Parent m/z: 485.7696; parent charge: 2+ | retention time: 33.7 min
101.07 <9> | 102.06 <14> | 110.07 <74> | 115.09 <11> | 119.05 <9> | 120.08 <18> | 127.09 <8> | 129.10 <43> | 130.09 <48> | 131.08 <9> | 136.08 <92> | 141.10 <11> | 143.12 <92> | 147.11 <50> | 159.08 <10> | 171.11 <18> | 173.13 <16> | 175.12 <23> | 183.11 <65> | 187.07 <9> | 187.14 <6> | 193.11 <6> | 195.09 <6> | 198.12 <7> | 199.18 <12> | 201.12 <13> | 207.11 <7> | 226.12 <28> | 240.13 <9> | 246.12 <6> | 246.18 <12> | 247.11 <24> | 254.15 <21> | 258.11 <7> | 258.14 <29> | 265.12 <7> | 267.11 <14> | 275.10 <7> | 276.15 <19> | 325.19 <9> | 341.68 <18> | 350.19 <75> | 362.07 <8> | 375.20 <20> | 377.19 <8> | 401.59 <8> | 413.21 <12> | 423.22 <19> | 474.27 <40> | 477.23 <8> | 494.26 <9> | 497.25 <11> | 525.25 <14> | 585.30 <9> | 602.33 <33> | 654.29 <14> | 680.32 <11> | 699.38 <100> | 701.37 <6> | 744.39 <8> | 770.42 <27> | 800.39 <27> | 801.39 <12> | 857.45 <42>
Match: ISAPQVAER [0.50]; else LSAPQVAER [0.50]
Precursor neutral mass: 969.525 Da
Explained peaks for the first candidate:
101.07 <9> "imm Q" | 102.06 <14> "imm E" | 110.07 <74> "unassigned" | 115.09 <11> "unassigned" | 119.05 <9> "unassigned" | 120.08 <18> "unassigned" | 127.09 <8> "unassigned" | 129.10 <43> "unassigned" | 130.09 <48> "unassigned" | 131.08 <9> "unassigned" | 136.08 <92> "unassigned" | 141.10 <11> "unassigned" | 143.12 <92> "unassigned" | 147.11 <50> "unassigned" | 159.08 <10> "unassigned" | 171.11 <18> "unassigned" | 173.13 <16> "a2+" | 175.12 <23> "y1+" | 183.11 <65> "b2-H2O+" | 187.07 <9> "unassigned" | 187.14 <6> "unassigned" | 193.11 <6> "unassigned" | 195.09 <6> "unassigned" | 198.12 <7> "unassigned" | 199.18 <12> "unassigned" | 201.12 <13> "b2+" | 207.11 <7> "unassigned" | 226.12 <28> "unassigned" | 240.13 <9> "unassigned" | 246.12 <6> "unassigned" | 246.18 <12> "unassigned" | 247.11 <24> "unassigned" | 254.15 <21> "b3-H2O+" | 258.11 <7> "unassigned" | 258.14 <29> "unassigned" | 265.12 <7> "unassigned" | 267.11 <14> "unassigned" | 275.10 <7> "unassigned" | 276.15 <19> "unassigned" | 325.19 <9> "internal PQV" | 341.68 <18> "y6-NH3++" | 350.19 <75> "y6++" | 362.07 <8> "unassigned" | 375.20 <20> "y3+" | 377.19 <8> "unassigned" | 401.59 <8> "unassigned" | 413.21 <12> "unassigned" | 423.22 <19> "unassigned" | 474.27 <40> "y4+" | 477.23 <8> "unassigned" | 494.26 <9> "unassigned" | 497.25 <11> "unassigned" | 525.25 <14> "unassigned" | 585.30 <9> "y5-NH3+" | 602.33 <33> "y5+" | 654.29 <14> "unassigned" | 680.32 <11> "unassigned" | 699.38 <100> "y6+" | 701.37 <6> "unassigned" | 744.39 <8> "unassigned" | 770.42 <27> "y7+" | 800.39 <27> "unassigned" | 801.39 <12> "unassigned" | 857.45 <42> "y8+"

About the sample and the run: Enzymatic digestion was performed using trypsin. Setup: Q Exactive HF, HCD.